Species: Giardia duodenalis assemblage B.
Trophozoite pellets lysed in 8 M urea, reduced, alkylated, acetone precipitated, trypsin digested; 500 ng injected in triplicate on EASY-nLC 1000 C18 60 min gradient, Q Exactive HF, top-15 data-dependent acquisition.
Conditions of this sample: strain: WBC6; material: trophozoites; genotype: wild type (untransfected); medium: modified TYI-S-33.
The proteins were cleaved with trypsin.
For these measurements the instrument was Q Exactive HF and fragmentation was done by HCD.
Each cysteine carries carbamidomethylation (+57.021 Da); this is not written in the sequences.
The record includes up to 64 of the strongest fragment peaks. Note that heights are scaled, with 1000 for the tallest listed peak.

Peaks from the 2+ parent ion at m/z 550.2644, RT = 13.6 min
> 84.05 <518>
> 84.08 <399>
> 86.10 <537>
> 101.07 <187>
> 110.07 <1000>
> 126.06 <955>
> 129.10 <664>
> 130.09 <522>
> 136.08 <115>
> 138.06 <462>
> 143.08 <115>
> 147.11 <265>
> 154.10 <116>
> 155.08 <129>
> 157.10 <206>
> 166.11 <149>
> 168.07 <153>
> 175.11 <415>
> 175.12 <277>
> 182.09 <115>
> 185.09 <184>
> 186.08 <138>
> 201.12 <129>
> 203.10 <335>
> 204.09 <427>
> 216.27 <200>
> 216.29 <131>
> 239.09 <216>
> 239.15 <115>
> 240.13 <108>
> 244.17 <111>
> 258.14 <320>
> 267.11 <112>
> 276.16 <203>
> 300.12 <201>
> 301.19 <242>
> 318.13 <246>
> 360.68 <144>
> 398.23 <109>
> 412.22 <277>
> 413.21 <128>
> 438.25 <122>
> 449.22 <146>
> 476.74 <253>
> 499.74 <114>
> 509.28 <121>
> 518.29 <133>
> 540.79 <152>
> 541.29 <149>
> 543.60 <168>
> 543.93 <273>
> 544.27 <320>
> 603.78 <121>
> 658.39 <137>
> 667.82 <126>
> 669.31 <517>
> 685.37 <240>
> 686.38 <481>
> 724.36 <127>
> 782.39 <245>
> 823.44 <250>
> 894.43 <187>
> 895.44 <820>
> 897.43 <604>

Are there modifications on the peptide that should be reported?
No, nothing to report.

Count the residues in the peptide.
Its length is 10 residues.

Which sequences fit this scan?
#1 TTDICAHGPK (prob. 0.99)

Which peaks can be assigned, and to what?
y1 (147.11); y2 (244.17); y3 (301.19); y4 (438.25); y5 (509.28); y6 (669.31); y7 (782.39); y8 (897.43); y8^2 (449.22); y9^2 (499.74); b2 (203.10); b3 (318.13); y1-H2O (129.10); y1-NH3 (130.09); b2-H2O (185.09); b3-H2O (300.12); a2 (175.11); imm(K-NH3) (84.08); imm(L/I) (86.10); imm(H) (110.07)

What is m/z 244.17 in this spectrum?
m/z 244.17 = y2; the last 2 residues (PK), charge 1+.

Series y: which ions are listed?
y1, y2, y3, y4, y5, y6, y7, y8 and y9.

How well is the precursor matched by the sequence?
The mass error is +1.3 ppm, as the calculated m/z is 550.2637.